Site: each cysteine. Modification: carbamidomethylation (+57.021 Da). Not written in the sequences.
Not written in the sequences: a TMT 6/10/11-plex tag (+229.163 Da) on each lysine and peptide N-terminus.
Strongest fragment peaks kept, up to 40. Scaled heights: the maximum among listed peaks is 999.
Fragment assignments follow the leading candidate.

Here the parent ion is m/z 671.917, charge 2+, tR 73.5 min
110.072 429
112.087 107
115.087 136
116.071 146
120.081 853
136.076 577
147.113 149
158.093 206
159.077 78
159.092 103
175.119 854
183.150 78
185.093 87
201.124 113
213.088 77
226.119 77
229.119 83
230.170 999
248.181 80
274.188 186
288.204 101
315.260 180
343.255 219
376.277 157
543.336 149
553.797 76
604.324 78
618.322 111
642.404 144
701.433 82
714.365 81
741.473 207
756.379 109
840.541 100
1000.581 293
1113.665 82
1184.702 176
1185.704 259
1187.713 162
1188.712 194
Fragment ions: 112.087 (Imm-R-NH3); 158.093 (y_1-NH3); 175.119 (y_1); 230.170 (intact tag); 315.260 (a_1); 343.255 (b_1); 543.336 (b_3); 642.404 (b_4); 701.433 (y_7); 741.473 (b_5); 840.541 (b_6); 1000.581 (y_10)
Peptide candidates:
- IAEVVVVSAAR | 0.85
Theoretical neutral mass: 1341.8183 Da; Backbone bonds with an ion: 6 of 10; Order taken from the database: A2-E3, V7-A10

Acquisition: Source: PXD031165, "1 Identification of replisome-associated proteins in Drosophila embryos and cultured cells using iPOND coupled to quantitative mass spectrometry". Organism: Drosophila melanogaster. The sample: extract: iPOND streptavidin pull-down of EdU-labelled nascent chromatin; multiplexed conditions: EdU pulse and thymidine chase replicates. The protein sample was treated with trypsin for digestion. Dissociation method: HCD.